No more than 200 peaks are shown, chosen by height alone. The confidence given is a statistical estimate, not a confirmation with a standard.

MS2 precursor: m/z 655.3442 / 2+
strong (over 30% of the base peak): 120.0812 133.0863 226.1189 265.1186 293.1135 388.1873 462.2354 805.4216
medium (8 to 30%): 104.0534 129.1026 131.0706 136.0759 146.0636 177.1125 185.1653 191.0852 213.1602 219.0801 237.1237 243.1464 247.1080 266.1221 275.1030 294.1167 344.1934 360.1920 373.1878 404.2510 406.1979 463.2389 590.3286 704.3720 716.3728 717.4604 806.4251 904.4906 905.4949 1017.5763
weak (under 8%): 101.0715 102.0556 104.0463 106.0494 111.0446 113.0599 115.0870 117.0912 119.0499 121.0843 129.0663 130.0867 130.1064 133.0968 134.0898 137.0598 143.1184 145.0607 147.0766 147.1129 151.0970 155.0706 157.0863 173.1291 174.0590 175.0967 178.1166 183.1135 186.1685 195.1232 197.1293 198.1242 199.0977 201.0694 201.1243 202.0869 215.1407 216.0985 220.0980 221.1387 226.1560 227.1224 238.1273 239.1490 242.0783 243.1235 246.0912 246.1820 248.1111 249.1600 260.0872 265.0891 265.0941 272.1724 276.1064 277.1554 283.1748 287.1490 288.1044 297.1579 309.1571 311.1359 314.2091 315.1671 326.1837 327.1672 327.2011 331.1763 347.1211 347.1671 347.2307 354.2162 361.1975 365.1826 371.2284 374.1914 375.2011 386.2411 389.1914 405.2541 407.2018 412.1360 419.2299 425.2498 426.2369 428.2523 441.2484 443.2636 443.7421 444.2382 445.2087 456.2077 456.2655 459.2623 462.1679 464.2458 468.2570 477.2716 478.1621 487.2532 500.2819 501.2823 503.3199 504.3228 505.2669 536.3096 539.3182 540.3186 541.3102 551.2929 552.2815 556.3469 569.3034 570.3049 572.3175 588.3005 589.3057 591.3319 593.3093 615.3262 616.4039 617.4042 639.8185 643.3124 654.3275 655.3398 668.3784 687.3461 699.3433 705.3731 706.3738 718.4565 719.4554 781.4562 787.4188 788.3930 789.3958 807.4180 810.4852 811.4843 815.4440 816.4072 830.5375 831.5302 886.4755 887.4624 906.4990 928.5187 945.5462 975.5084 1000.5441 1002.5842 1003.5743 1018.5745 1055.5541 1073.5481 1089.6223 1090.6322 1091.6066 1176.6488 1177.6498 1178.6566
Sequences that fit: {"EYLVTNKPQFA": "near certain"}
PTMs: none | Molecular formula: C61H92N14O18 | Calculated mass: 1308.6714 Da | Error: +1.9 ppm | Explained intensity: 57% | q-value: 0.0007 | Precursor neutral mass: 1308.674 Da | Residues the ladder does not order: E1-Y2, F10-A11
Explained peaks:
- a2, 265.1186
- b2, 293.1135
- y4, 462.2354
- y7, 805.4216
- int(PQ), 226.1189
- Imm-F, 120.0812
- b3-H2O, 388.1873
- b3, 406.1979
- y8, 904.4906
- int(LV-CO), 185.1653
- b2-H2O, 275.1030
- y7 isotope, 806.4251
- y2, 237.1237
- Imm-Y, 136.0759
- y4 isotope, 463.2389
- y6, 704.3720
- y5, 590.3286
- int(NK), 243.1464
- y9, 1017.5763
- int(TNK), 344.1934
- int(PQF), 373.1878
- a2 isotope, 266.1221
- b2 isotope, 294.1167
- int(LV), 213.1602
- y8 isotope, 905.4949
- int(VT), 201.1243
- y6 isotope, 705.3731
- int(VTNK), 443.2636
- y4-NH3, 445.2087
- y7-NH3, 788.3930
- b3-H2O isotope, 389.1914
- y9 isotope, 1018.5745
- int(TN), 216.0985
- int(YL), 277.1554
- b5-H2O, 588.3005
- int(YL-CO), 249.1600
- b4-H2O, 487.2532
- y5 isotope, 591.3319
- b3 isotope, 407.2018
- int(PQ-CO), 198.1242
- int(PQ) isotope, 227.1224
- int(VT-CO), 173.1291
- int(VTN-H2O), 297.1579
- int(KPQF), 501.2823
- a1, 102.0556
- int(VTN), 315.1671
- int(LVT), 314.2091
- Imm-F isotope, 121.0843
- int(TNK-H2O), 326.1837
- a4, 477.2716
- y8-H2O++, 443.7421
- Imm-Q, 101.0715
- y7-NH3 isotope, 789.3958
- y8-NH3, 887.4624
- b4, 505.2669
- y2 isotope, 238.1273
- int(VT-H2O), 183.1135
- y9-H2O++, 500.2819
- b9-H2O, 1055.5541
- y6 2nd isotope, 706.3738
- b2-H2O isotope, 276.1064
- int(KP), 226.1560
- y8-H2O, 886.4755
- int(TNKP), 441.2484
- int(KPQ), 354.2162
- y3, 365.1826
- y9-NH3, 1000.5441
- y8-NH3++, 444.2382
- y4 2nd isotope, 464.2458
- y8 2nd isotope, 906.4990
- int(LV-CO) isotope, 186.1685
- int(PQF) isotope, 374.1914
- prec++, 655.3398
- int(NKPQ), 468.2570
- int(LVTN), 428.2523
- b5-H2O isotope, 589.3057
- y6-NH3, 687.3461

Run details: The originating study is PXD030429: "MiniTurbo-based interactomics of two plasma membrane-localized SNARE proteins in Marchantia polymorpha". The material is from Marchantia polymorpha. Digestion was done with trypsin. Fragmentation: HCD; instrument: Q Exactive.